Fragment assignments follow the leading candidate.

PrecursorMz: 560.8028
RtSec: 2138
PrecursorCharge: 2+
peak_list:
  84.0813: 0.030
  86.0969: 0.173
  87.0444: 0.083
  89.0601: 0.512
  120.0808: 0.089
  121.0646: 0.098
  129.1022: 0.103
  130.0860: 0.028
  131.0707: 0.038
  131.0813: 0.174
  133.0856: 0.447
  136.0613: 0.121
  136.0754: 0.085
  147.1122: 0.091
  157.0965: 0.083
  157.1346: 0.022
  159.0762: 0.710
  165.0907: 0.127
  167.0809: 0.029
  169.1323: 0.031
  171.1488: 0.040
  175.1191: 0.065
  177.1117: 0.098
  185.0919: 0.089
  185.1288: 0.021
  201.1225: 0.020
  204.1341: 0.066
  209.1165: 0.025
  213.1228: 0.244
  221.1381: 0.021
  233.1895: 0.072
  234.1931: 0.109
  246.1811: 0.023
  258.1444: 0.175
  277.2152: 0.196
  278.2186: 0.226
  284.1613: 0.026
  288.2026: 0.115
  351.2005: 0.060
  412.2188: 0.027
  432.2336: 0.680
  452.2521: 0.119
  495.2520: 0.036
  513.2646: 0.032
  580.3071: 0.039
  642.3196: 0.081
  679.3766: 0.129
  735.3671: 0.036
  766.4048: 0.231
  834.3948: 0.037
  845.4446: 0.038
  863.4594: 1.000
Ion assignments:
147.1122 → y1 +K
204.1341 → y2 +G
351.2005 → y3 +F
452.2521 → y4 +T
580.3071 → y5 +Q
679.3766 → y6 +V
766.4048 → y7 +S
863.4594 → y8 +P
432.2336 → y8^2
159.0762 → b2 +SA
258.1444 → b3 +V
129.1022 → y1-18
130.0860 → y1-17
845.4446 → y8-18
131.0813 → a2
157.0965 → PS-28 internal
167.0809 → PS-18 internal
185.0919 → PS internal
284.1613 → VPS internal
412.2188 → PSVQ internal
513.2646 → PSVQT internal
84.0813 → K-17 immonium
120.0808 → F immonium
Leading candidate: SAVPSVQTFGK [secure]
Mods: none; Elemental formula: C50H81N13O16; Precursor mass error: -1.2 ppm; Source protein: Small ribosomal subunit protein uS9A (RPS16A, P0CX51); Taxon: Saccharomyces cerevisiae; Measured neutral mass: 1119.591 Da; Order not shown by the fragments: S1-A2

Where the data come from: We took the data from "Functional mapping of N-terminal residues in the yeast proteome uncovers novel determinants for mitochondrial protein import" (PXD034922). Sample origin: Saccharomyces cerevisiae. Protein digestion was performed with trypsin. Instrument: Q Exactive, HCD.